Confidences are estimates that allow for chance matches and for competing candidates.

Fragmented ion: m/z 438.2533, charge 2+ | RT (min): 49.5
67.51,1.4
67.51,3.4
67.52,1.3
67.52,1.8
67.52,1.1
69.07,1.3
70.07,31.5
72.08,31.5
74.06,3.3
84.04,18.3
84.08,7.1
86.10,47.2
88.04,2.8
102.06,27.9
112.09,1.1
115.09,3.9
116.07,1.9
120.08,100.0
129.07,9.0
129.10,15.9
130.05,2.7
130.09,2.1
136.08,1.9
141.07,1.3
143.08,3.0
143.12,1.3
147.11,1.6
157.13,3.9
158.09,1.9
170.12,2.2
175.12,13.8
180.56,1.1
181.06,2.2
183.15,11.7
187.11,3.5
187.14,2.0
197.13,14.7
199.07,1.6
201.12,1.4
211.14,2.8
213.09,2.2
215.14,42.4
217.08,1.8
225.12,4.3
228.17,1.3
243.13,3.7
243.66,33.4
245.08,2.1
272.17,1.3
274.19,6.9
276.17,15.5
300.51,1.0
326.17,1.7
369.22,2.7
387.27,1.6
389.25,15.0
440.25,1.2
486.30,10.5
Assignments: y1 at 175.12; y2 at 276.17; y3 at 389.25; y4 at 486.30; y4^2 at 243.66; b2 at 243.13; y1-NH3 at 158.09; b2-H2O at 225.12; a1 at 102.06; a2 at 215.14; PI-CO internal at 183.15; PI internal at 211.14; immonium P at 70.07; immonium T at 74.06; immonium E-H2O at 84.04; immonium L/I at 86.10; immonium R-NH3 at 112.09; immonium F at 120.08
Candidate: EIFPITR
Estimated probability: 95%
Also possible: none found
PTMs: none | Precursor mass error: +0.9 ppm | Share of listed intensity explained: 72% | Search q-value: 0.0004 | Neutral mass: 874.492 Da | Order taken from the database: E1-I2

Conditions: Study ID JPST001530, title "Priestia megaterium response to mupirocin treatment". organism=Priestia megaterium NBRC 15308 = ATCC 14581. Recorded for this sample: strain: NBRC 15308 (ATCC 14581). Proteins were proteolysed with trypsin. Spectrometer: Q Exactive.